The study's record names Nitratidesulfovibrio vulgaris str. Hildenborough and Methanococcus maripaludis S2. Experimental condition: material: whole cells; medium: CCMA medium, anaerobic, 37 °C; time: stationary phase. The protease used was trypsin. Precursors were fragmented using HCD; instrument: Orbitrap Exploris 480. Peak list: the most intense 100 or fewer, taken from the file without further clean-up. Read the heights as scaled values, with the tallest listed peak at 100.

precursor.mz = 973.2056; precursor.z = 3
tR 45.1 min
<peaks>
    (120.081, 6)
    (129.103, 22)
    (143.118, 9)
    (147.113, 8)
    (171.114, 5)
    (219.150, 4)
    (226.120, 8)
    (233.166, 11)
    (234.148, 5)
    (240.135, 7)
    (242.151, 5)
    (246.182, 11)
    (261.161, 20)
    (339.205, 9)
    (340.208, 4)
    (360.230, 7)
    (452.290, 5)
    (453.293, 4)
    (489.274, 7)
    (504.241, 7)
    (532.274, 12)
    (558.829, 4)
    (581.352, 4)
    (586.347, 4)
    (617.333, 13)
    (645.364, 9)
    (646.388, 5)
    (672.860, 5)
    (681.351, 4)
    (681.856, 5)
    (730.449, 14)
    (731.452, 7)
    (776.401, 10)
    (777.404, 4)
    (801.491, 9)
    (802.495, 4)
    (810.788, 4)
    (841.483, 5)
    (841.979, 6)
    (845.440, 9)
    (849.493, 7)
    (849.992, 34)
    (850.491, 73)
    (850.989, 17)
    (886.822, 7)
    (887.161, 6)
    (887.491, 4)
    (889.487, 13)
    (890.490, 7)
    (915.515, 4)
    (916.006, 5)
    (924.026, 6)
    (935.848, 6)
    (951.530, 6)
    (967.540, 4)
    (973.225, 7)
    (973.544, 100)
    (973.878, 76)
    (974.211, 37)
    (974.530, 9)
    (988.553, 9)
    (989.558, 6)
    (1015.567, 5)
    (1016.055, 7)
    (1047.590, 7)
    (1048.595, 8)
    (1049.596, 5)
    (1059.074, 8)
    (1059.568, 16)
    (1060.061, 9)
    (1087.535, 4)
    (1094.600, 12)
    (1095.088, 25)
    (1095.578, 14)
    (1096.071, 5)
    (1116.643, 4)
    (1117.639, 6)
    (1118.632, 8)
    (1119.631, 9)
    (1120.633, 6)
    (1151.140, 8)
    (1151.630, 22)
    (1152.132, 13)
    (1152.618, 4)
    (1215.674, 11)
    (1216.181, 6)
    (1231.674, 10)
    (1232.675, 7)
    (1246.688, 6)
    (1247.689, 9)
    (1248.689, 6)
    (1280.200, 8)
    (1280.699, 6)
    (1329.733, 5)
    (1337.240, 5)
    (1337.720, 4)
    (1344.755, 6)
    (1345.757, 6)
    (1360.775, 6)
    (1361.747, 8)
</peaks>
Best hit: IFVEKLASEAGSEIVIDKVLMLGGGDVK [confident, 99%]
Intensity explained: 29% | Bonds covered: 18 of 27 | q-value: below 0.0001
Identified fragments: 147.113 (y1) | 246.182 (y2) | 532.274 (y6) | 645.364 (y7) | 776.401 (y8) | 889.487 (y9) | 988.553 (y10) | 1116.643 (y11) | 558.829 (y11 2+) | 1231.674 (y12) | 1344.755 (y13) | 915.515 (y18 2+) | 1059.074 (y21 2+) | 1094.600 (y22 2+) | 1151.140 (y23 2+) | 261.161 (b2) | 360.230 (b3) | 489.274 (b4) | 730.449 (b6) | 801.491 (b7) | 681.351 (b13 2+) | 129.103 (y1-H2O) | 233.166 (a2) | 967.540 (precursor-NH3 3+) | 120.081 (F immonium) | 681.856 (b13 2+ 13C) | 731.452 (b6 13C) | 777.404 (y8 13C) | 802.495 (b7 13C) | 890.490 (y9 13C) | 989.558 (y10 13C) | 1059.568 (y21 2+ 13C) | 1060.061 (y21 2+ 13C2) | 1117.639 (y11 13C) | 1232.675 (y12 13C) | 1345.757 (y13 13C)